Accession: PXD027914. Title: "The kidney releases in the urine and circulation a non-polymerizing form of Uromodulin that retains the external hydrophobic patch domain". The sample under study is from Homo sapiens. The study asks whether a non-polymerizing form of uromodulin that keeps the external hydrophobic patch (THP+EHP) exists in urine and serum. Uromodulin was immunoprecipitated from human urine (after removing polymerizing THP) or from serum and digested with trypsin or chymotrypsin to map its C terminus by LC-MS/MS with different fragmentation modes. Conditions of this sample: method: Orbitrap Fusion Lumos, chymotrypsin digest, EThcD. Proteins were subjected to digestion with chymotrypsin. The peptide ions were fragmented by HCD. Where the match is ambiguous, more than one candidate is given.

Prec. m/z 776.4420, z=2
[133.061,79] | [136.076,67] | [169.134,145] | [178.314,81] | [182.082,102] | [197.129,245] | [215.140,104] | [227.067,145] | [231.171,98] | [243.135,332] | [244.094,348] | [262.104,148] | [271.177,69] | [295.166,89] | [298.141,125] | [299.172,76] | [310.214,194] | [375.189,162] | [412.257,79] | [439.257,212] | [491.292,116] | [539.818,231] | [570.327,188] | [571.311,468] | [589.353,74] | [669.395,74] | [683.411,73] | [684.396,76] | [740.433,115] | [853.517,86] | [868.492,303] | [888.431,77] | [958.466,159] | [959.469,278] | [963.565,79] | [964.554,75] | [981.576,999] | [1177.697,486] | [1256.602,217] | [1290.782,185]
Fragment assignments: {"133.061": "y1", "262.104": "y2", "375.189": "y3", "571.311": "y5", "684.396": "y6", "299.172": "b4", "412.257": "b5", "669.395": "b7", "740.433": "b8", "868.492": "b9", "981.576": "b10", "491.292": "b10++", "539.818": "b11++", "1177.697": "b12", "589.353": "b12++", "1290.782": "b13", "244.094": "y2-H2O", "963.565": "b10-H2O", "964.554": "b10-NH3", "271.177": "a4", "169.134": "PV-CO internal", "197.129": "PV internal", "215.140": "IE-CO internal", "243.135": "IE internal", "310.214": "LPV internal", "439.257": "PVIE internal"}
Shortlist: {"GAGLLKEAQLPVIEN": "99%"}
Mods: none; Calculated mass: 1550.8668 Da; Precursor error: +1.7 ppm; Share of listed intensity explained: 75%; Bonds covered: 10 of 14; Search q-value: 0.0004; Protein: Plasminogen (PLG, P00747); Protein positions: 712-726; Species: Homo sapiens